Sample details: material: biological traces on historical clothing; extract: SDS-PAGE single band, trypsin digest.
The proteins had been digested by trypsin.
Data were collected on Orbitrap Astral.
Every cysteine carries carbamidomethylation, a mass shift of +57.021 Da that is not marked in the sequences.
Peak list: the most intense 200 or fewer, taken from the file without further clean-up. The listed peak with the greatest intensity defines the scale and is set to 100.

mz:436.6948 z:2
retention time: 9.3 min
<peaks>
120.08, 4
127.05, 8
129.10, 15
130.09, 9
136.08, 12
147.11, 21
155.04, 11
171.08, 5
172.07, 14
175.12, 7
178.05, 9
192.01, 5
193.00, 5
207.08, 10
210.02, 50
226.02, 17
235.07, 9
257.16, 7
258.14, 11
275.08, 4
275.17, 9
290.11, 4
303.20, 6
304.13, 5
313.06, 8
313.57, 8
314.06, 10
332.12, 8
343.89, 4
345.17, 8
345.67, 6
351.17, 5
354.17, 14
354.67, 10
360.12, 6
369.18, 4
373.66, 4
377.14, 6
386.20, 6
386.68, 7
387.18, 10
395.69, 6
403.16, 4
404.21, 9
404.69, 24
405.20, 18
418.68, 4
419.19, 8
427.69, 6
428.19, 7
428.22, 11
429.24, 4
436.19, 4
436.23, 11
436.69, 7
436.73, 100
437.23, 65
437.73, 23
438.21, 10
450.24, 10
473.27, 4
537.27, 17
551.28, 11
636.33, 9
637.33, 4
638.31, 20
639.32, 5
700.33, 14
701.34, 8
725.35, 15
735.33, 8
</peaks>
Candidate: M[Oxidation]SSFEQK (99%)
Formula: C36H57N9O14S
Mass error: +0.5 ppm
Explained intensity: 30%
Bonds covered: 6 of 6
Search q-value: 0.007
Observed mass: 871.375 Da
Order taken from the database: none
Labelled peaks: 147.11 y(1), 275.17 y(2), 404.21 y(3), 551.28 y(4), 638.31 y(5), 725.35 y(6), 235.07 b(2), 129.10 y(1)-H2O, 130.09 y(1)-NH3, 257.16 y(2)-H2O, 258.14 y(2)-NH3, 386.20 y(3)-H2O, 354.17 y(6)-H2O²⁺, 171.08 b(2)-CH4SO, 207.08 a(2), 404.69 parent-CH4SO²⁺, 427.69 parent-H2O²⁺, 436.69 parent²⁺, 120.08 Imm-F, 354.67 y(6)-H2O²⁺ iso1, 405.20 parent-CH4SO²⁺ iso1, 639.32 y(5) iso1